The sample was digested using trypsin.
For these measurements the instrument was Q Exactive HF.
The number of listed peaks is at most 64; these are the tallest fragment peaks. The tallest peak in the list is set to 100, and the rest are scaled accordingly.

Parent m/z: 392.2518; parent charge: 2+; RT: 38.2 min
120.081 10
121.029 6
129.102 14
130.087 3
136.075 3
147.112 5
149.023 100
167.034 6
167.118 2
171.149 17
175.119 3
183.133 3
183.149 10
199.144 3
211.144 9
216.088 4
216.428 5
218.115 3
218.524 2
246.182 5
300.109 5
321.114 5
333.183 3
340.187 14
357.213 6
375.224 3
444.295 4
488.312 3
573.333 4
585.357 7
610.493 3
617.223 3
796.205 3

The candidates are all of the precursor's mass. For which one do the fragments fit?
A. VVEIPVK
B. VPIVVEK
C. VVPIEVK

The answer is C, VVPIEVK. Match counts for b and y ions: 4 for A, 2 for B and 6 for C.

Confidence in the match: 99%
Peak labels: y1-H2O (129.102), y1-NH3 (130.087), y1 (147.112), a2 (171.149), b2 (199.144), y2 (246.182), y3-H2O (357.213), y3 (375.224), y4 (488.312), y5 (585.357)